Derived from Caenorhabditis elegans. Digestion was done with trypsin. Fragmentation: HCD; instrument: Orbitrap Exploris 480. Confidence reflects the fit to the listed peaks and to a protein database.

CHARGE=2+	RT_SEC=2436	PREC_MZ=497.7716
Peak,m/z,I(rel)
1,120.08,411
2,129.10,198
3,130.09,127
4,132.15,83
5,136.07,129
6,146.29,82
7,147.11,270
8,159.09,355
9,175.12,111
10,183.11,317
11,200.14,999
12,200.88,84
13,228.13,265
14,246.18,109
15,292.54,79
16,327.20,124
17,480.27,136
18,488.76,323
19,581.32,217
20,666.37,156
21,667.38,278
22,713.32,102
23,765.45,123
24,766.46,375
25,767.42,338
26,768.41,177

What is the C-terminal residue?
Lysine, written K.

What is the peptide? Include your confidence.
QVWTSFVK - 0.98

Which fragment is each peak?
immonium F (120.08) | y1-H2O (129.10) | y1-NH3 (130.09) | y1 (147.11) | immonium W (159.09) | a2 (200.14) | b2 (228.13) | y2 (246.18) | y4 (480.27) | precursor-H2O++ (488.76) | y5 (581.32) | y6 (767.42)